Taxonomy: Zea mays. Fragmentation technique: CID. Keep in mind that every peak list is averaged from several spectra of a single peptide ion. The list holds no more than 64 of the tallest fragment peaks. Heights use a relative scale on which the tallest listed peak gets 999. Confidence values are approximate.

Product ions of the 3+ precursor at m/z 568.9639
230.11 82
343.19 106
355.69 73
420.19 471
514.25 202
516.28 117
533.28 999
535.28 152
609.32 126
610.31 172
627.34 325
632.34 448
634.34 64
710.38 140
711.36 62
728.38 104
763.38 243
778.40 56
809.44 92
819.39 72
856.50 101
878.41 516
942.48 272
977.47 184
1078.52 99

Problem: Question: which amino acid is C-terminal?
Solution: Arginine, symbol R.

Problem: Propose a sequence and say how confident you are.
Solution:
1) TQLGNITVDMVLGGMR, very strong, 99%

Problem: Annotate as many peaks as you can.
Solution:
| m/z | ion |
|---|---|
| 230.11 | b2 |
| 343.19 | b3 |
| 420.19 | y4 |
| 514.25 | b5 |
| 533.28 | y5 |
| 535.28 | y15(3+) |
| 609.32 | b6-H2O |
| 610.31 | b6-NH3 |
| 627.34 | b6 |
| 632.34 | y6 |
| 710.38 | b7-H2O |
| 711.36 | b7-NH3 |
| 728.38 | b7 |
| 763.38 | y7 |
| 809.44 | b8-H2O |
| 878.41 | y8 |
| 942.48 | b9 |
| 977.47 | y9 |
| 1078.52 | y10 |